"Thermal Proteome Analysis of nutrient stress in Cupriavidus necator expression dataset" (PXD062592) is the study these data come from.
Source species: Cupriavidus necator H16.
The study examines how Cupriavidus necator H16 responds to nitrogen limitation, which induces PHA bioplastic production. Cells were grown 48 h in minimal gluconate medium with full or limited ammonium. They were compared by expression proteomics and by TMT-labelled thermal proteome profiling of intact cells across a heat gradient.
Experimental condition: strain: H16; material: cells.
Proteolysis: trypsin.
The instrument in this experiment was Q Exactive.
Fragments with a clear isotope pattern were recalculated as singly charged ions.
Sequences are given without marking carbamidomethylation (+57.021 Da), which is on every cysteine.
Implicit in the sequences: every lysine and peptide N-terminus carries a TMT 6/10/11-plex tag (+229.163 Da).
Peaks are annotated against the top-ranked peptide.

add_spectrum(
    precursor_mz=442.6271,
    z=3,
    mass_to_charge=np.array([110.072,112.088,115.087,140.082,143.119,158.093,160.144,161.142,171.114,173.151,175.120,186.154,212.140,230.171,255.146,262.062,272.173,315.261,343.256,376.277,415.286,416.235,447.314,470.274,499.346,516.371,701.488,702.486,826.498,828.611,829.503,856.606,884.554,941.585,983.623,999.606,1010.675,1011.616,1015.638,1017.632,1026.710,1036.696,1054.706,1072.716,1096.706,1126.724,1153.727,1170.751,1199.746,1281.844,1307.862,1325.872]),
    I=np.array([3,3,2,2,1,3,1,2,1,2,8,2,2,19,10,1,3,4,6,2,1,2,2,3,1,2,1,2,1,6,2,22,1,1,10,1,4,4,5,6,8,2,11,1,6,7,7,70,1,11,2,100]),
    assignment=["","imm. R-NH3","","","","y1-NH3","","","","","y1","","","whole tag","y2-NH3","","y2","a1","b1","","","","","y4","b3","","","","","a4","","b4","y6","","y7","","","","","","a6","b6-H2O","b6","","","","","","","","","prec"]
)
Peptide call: IVGKPTPR
Match confidence: firm
Not ruled out: none close
Chemical formula: C55[13C]8H110N14[15N]2O14
Calculated monoisotopic mass: 1324.8597 Da
Precursor error: -0.1 ppm
Share of listed intensity explained: 58%
Bond coverage: 6 of 7